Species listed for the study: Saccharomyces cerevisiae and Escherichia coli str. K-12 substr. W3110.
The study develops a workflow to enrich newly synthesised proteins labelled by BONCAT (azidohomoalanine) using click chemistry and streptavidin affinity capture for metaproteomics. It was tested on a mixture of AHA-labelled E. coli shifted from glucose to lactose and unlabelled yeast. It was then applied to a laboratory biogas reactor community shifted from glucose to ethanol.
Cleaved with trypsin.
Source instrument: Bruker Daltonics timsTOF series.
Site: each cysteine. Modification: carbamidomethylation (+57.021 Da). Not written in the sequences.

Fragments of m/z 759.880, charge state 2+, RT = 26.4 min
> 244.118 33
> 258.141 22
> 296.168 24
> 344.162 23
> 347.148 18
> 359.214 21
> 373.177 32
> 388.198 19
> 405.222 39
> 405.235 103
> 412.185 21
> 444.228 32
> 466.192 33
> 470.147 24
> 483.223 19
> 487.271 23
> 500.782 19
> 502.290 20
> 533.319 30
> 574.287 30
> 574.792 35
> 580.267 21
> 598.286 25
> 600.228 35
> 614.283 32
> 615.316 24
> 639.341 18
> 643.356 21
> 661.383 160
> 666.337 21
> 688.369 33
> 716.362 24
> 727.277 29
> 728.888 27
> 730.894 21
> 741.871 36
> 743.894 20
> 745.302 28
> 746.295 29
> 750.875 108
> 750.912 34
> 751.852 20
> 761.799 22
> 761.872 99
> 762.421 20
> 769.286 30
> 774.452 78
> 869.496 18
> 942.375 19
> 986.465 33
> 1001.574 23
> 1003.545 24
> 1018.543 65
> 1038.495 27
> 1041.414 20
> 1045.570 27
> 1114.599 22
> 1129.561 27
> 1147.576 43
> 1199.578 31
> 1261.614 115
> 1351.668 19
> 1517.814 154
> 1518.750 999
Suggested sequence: SGLNEDEIQKMVR
Confidence: 99%
PTMs: none; Elemental formula: C62H107N19O23S; Cleavages seen: 8 of 12; Taxon: Escherichia coli; Observed mass: 1517.745 Da; Termini: one end was not made by the enzyme
Peak annotations: 1518.750: parent | 661.383: y5 | 1261.614: y10 | 750.875: parent-H2O++ | 774.452: y6 | 1018.543: y8 | 1147.576: y9 | 405.222: y3 | 574.792: y9++ iso1 | 614.283: b11-H2O++ | 533.319: y4 | 574.287: y9++ | 727.277: b7-H2O | 745.302: b7 | 1129.561: y9-H2O | 716.362: y12++ | 258.141: b3 | 483.223: b5-H2O | 388.198: y3-NH3